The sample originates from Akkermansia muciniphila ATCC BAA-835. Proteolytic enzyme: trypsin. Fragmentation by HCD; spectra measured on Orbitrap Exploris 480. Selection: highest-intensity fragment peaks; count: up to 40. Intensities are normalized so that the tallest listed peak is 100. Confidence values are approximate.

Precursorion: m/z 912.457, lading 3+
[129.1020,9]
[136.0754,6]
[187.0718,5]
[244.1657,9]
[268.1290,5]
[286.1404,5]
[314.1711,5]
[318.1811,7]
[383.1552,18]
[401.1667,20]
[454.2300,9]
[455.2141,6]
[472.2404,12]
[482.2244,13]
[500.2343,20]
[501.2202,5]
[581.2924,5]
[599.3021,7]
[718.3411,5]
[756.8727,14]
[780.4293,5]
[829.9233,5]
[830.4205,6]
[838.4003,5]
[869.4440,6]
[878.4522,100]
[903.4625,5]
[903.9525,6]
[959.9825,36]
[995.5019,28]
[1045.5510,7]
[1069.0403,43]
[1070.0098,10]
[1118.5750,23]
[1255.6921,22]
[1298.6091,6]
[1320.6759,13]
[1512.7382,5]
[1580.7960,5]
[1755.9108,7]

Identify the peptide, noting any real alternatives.
EGVDVVFAYPGGASMPIHQALSHQPK
How sure: 0.99

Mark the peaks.
129.10 -> y1-H2O | 136.08 -> immonium Y | 187.07 -> b2 | 244.17 -> y2 | 268.13 -> b3-H2O | 286.14 -> b3 | 314.17 -> internal VDV | 318.18 -> internal VFA | 383.16 -> b4-H2O | 401.17 -> b4 | 472.24 -> a5 | 482.22 -> b5-H2O | 500.23 -> b5 | 581.29 -> b6-H2O | 599.30 -> b6 | 780.43 -> y7 | 829.92 -> y16 2+ | 830.42 -> y16 2+ M+1 | 869.44 -> y17-H2O 2+ | 878.45 -> y17 2+ | 959.98 -> y18 2+ | 995.50 -> y19 2+ | 1045.55 -> y9 | 1069.04 -> y20 2+ | 1118.58 -> y21 2+ | 1255.69 -> y11 | 1755.91 -> y17

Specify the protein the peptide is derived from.
Acetolactate synthase (Amuc_1650, B2UM25), residues 29 to 54.

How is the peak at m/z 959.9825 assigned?
The signal at m/z 959.9825 is annotated y18 2+: the last 18 residues (YPGGASMPIHQALSHQPK), charge 2+.

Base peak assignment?
That peak, m/z 878.4522, is y17 2+: the last 17 residues (PGGASMPIHQALSHQPK), charge 2+.